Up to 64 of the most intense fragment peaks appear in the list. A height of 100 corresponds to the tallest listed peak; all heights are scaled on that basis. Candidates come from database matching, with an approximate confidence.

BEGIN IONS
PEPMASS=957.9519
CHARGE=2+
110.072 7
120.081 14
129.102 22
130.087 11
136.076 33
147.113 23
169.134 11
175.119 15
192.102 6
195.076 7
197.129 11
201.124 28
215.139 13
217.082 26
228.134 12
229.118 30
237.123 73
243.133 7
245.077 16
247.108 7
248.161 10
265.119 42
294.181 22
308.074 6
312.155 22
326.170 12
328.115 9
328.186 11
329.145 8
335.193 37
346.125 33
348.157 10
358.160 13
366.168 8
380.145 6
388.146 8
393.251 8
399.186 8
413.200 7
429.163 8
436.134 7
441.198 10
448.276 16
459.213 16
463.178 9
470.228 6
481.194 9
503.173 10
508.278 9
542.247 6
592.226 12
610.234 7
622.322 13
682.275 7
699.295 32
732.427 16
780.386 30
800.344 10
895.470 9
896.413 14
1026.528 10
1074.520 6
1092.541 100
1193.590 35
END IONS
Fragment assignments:
- imm F, 120.081
- y1-H2O, 129.102
- y1-NH3, 130.087
- imm Y, 136.076
- y1, 147.113
- a2, 237.123
- b2-H2O, 247.108
- b2, 265.119
- y2, 294.181
- internal PVD, 312.155
- internal TDE-H2O, 328.115
- internal NDV, 329.145
- internal TDE, 346.125
- b3-H2O, 348.157
- internal DEL, 358.160
- b3, 366.168
- internal YTD, 380.145
- internal DSAN, 388.146
- y3, 393.251
- internal PVDS, 399.186
- internal TPVD, 413.200
- internal TDEL, 459.213
- b4-H2O, 463.178
- internal PVDSA, 470.228
- b4, 481.194
- y4, 508.278
- b5-H2O, 592.226
- b5, 610.234
- y5, 622.322
- y7, 780.386
- y10-NH3, 1074.520
Potential peptides: {"TYTDELTPVDSANDVFK": "99%"}
Elemental formula: C84H127N19O32 | Precursor mass error: -0.1 ppm | Protein: NADH dehydrogenase [ubiquinone] iron-sulfur protein 3, mitochondrial (LOC126910849, A0A2H1WEN3) | Residues: 146-162 | Taxon: Spodoptera frugiperda | Neutral mass: 1913.889 Da | Residues whose order the peaks leave open: T1-Y2, L6-D10, S11-A12

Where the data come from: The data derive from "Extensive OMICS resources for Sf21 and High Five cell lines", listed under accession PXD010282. The study's record names Spodoptera frugiperda and Trichoplusia ni. Sample details: strain: Sf21; material: cells; extract: tryptic peptides, high pH reversed-phase prefractionated; method: MaxQuant Andromeda peak list, HCD FTMS. The enzyme used for digestion was trypsin. Where isotope peaks gave a fragment's charge, it was converted to its singly charged m/z.